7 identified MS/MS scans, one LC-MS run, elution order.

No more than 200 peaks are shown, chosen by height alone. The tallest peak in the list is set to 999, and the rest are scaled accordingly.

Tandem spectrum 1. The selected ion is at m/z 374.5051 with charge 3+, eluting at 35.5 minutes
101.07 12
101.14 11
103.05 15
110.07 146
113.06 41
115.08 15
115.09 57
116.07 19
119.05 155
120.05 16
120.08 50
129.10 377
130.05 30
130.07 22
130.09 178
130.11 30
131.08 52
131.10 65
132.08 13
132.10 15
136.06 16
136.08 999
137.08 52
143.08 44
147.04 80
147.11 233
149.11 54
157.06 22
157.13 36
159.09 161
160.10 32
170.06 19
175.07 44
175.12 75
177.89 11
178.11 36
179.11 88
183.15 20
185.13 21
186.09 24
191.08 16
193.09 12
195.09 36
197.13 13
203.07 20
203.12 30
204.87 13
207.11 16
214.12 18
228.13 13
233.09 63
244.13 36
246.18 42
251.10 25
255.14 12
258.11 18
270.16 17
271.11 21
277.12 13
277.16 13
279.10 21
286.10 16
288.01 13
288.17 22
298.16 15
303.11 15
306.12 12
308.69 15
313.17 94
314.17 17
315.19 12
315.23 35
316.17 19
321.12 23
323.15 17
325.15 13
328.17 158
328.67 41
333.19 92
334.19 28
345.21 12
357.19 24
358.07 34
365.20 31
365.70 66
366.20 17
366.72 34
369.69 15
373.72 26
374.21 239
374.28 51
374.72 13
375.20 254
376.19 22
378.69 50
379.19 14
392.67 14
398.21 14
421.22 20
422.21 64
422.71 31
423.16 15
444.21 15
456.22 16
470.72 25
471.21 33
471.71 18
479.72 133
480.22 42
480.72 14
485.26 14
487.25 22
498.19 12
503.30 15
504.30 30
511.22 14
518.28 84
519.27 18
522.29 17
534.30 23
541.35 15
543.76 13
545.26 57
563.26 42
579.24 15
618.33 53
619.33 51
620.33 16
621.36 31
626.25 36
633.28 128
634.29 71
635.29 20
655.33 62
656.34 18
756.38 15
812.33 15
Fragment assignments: {"147.11": "y1 +K", "333.19": "y2 +W", "518.28": "y4 +GQ", "655.33": "y5 +H", "328.17": "y5++", "756.38": "y6 +T", "378.69": "y6++", "422.21": "y7++ +S", "479.72": "y8++ +D", "279.10": "b2 +YD", "129.10": "y1-H2O", "130.09": "y1-NH3", "316.17": "y2-NH3", "369.69": "y6-H2O++", "470.72": "y8-H2O++", "471.21": "y8-NH3++", "251.10": "a2", "175.07": "internal DS-CO", "186.09": "internal GQ", "195.09": "internal HG", "203.07": "internal DS", "323.15": "internal HGQ", "101.07": "Imm-Q", "110.07": "Imm-H", "136.08": "Imm-Y", "159.09": "Imm-W", "137.08": "Imm-Y isotope", "160.10": "Imm-W isotope", "328.67": "y5++ isotope", "334.19": "y2 isotope", "379.19": "y6++ isotope", "422.71": "y7++ isotope", "471.71": "y8-NH3++ isotope", "480.22": "y8++ isotope", "480.72": "y8++ 2nd isotope", "656.34": "y5 isotope"}
Proposed peptide: YDSTHGQWK, very high

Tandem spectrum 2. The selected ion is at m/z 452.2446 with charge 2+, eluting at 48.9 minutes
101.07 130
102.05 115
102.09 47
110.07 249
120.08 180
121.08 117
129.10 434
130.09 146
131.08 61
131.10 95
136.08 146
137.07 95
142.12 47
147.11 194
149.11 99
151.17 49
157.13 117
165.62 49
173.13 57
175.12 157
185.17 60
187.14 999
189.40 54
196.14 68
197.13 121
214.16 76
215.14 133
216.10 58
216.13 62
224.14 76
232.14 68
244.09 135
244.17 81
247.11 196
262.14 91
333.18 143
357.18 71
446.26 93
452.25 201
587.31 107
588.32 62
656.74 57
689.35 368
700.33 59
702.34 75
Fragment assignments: {"147.11": "y1 +K", "262.14": "y2 +D", "333.18": "y3 +A", "446.26": "y4 +I", "689.35": "y6 +NE", "215.14": "b2 +TI", "129.10": "y1-H2O", "130.09": "y1-NH3", "197.13": "b2-H2O", "187.14": "a2", "357.18": "internal INE", "102.05": "Imm-E"}
Proposed peptide: TINEIADK, very high

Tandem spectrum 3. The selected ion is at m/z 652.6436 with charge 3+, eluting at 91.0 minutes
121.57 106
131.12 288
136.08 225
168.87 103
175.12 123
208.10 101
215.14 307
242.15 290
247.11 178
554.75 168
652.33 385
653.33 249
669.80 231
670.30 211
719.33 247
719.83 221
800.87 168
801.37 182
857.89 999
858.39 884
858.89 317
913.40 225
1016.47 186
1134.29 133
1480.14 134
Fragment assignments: {"175.12": "y1 +R", "554.75": "y9++", "669.80": "y11++ +TE", "719.33": "y12++ +V", "800.87": "y13++ +Y", "857.89": "y14++ +N", "242.15": "b2 +LQ", "913.40": "y15-NH3++", "136.08": "Imm-Y", "670.30": "y11++ isotope", "719.83": "y12++ isotope", "801.37": "y13++ isotope", "858.39": "y14++ isotope", "858.89": "y14++ 2nd isotope"}
Proposed peptide: LQNYVTESEREEMTAR, high

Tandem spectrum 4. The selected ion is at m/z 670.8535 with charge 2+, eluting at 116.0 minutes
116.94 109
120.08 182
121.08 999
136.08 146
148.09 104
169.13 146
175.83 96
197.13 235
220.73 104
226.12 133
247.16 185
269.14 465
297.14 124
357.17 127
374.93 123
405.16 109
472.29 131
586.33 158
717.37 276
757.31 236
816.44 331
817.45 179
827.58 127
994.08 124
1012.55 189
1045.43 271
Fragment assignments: {"472.29": "y4", "586.33": "y5 +N", "717.37": "y6 +M", "816.44": "y7 +V", "1012.55": "y9 +PV", "226.12": "internal AGP", "817.45": "y7 isotope"}
Proposed peptide: EAAGPVVMNPISR, high

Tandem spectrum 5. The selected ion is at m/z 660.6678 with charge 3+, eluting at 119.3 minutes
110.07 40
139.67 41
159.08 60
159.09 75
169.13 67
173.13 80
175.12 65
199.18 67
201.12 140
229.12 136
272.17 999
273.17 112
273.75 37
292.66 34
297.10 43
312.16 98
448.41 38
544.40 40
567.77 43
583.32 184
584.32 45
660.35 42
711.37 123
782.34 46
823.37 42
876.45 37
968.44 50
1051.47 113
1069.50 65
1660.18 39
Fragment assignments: {"175.12": "y1 +R", "272.17": "y2 +P", "583.32": "y5 +PVD", "711.37": "y7 +GA", "876.45": "y16++", "229.12": "b2 +VE", "782.34": "b6", "968.44": "b8 +SV", "1069.50": "b9 +T", "1051.47": "b9-H2O", "201.12": "a2", "159.08": "internal TG", "110.07": "Imm-H", "159.09": "Imm-W", "273.17": "y2 isotope", "584.32": "y5 isotope"}
Proposed peptide: VEWTEHSVTVTGAPVDPR, high

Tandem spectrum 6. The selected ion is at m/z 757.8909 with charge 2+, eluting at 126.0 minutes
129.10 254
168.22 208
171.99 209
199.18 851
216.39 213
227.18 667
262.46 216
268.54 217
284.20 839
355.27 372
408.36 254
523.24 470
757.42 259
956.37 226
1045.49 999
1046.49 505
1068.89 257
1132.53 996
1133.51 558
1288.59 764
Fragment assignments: {"1045.49": "y9", "523.24": "y9++", "1132.53": "y10 +S", "1288.59": "y12 +GV", "227.18": "b2 +LL", "284.20": "b3 +G", "199.18": "a2", "1046.49": "y9 isotope"}
Proposed peptide: LLGVSPDASEEEIR, high

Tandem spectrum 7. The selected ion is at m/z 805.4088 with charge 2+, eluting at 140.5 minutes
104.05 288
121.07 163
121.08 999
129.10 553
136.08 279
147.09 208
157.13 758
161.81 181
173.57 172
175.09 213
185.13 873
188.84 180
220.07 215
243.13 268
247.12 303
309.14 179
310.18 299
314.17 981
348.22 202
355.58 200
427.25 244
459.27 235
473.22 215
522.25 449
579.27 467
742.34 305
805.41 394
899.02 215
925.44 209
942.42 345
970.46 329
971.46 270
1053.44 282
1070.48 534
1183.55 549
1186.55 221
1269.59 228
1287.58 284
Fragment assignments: {"310.18": "y2 +YK", "522.25": "y4 +PD", "579.27": "y5 +G", "742.34": "y6 +Y", "942.42": "y8 +EA", "1070.48": "y9 +Q", "1183.55": "y10 +I", "185.13": "b2 +AL", "314.17": "b3 +E", "427.25": "b4 +I", "129.10": "y1-H2O", "1053.44": "y9-NH3", "157.13": "a2", "805.41": "p++", "243.13": "internal LE", "136.08": "Imm-Y"}
Proposed peptide: ALEIIQEAYGPDYK, very high

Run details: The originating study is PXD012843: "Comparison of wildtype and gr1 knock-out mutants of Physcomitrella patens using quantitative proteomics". Species of origin: Physcomitrium patens. The study asks how loss of the plastid/mitochondrial glutathione reductase GR1 affects the moss proteome and redox balance. Wild-type background (redox sensor line) and gr1 knockout protonema were metabolically labelled with 15N and mixed, under low light or after 1 h of high light, with one label swap per light condition. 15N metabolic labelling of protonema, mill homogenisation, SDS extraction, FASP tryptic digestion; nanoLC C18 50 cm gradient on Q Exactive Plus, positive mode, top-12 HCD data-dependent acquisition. Sample conditions: material: protonema; treatment: high light; time: 1 h; mixed genotypes: wild type background (plastid roGFP2 sensor line) and gr1 knockout. Proteolysis was carried out with trypsin. Spectra were acquired by HCD fragmentation.